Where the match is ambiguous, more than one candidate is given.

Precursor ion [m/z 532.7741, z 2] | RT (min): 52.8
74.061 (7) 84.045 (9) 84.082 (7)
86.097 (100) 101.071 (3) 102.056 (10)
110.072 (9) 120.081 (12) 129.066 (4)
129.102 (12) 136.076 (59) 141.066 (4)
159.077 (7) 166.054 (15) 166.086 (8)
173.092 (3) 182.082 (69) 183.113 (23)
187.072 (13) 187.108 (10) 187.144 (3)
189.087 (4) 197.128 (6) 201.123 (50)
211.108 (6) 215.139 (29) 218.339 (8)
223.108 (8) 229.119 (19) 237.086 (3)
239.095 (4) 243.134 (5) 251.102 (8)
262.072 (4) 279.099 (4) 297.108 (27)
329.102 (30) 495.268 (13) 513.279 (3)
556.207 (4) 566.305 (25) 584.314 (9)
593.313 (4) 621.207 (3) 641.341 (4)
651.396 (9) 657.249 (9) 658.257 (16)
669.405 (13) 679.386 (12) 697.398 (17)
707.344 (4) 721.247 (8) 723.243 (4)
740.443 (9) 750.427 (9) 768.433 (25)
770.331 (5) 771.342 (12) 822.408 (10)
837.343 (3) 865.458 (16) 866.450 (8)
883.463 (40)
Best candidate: ELNRAIADY
Probability: 99%
Modifications: none
Intensity explained: 60%
Backbone bonds with an ion: 6 of 8
Protein match: Platelet-activating factor acetylhydrolase IB subunit beta (PAFAH1B1, P43034)
Taxon: Homo sapiens
Neutral mass: 1063.534 Da
Order not fixed by the main ion series: E1-L2, N3-R4
Ions assigned:
mz,ion
84.045,imm(E-H2O)
86.097,imm(L/I)
102.056,a1
136.076,imm(Y)
159.077,int. AD-CO
182.082,y1
187.072,int. AD
215.139,a2
243.134,b2
279.099,y2-H2O
297.108,y2
495.268,b4-H2O
513.279,b4
566.305,b5-H2O
584.314,b5
669.405,a6
679.386,b6-H2O
697.398,b6
740.443,a7
750.427,b7-H2O
768.433,b7
822.408,y7
865.458,b8-H2O
883.463,b8

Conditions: Sample source (organism): Homo sapiens. The sample: extract: MHC class I immunoprecipitated peptides. Keep in mind that nobody digested this sample with a protease before measuring it. For these measurements the instrument was orbitrap.